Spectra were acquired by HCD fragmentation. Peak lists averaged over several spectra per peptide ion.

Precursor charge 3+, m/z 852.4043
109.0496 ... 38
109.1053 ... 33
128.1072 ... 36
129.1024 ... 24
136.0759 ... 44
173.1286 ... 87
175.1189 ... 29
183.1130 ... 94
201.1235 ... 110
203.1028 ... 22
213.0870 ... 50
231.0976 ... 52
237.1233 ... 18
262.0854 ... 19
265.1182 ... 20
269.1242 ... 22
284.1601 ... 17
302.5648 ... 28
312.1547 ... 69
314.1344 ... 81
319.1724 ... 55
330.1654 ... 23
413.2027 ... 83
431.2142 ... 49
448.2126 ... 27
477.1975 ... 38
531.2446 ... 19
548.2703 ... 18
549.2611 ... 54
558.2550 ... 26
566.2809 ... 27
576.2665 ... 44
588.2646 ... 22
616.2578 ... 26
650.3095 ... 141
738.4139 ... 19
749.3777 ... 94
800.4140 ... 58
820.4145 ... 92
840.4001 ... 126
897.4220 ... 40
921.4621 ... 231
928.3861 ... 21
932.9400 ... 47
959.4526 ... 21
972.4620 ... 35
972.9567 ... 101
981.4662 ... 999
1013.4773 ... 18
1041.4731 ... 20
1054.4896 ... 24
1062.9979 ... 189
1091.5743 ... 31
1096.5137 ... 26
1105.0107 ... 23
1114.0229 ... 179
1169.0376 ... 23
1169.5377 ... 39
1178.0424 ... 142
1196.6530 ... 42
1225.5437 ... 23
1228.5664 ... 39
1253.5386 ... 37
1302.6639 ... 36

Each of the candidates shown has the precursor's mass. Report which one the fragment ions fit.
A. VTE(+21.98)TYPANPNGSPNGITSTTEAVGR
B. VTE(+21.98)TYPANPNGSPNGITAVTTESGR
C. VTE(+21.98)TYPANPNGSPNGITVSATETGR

It is B, VTE(+21.98)TYPANPNGSPNGITAVTTESGR.

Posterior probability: 0.99
Annotated peaks: {"y1": 175.1189, "y3": 319.1724, "y4": 448.2126, "y5": 549.2611, "y6": 650.3095, "y7": 749.3777, "y8": 820.4145, "y9": 921.4621, "y11": 1091.5743, "y13": 1302.6639, "y23++": 1178.0424, "y24++": 1228.5664, "b2": 201.1235, "b5": 616.2578, "b12": 1253.5386, "y23-H2O++": 1169.0376, "y23-NH3++": 1169.5377, "b2-H2O": 183.1130, "a2": 173.1286, "a5": 588.2646, "a12": 1225.5437, "internal-PNG": 269.1242, "internal-VTTE": 431.2142, "imm(Y)": 136.0759}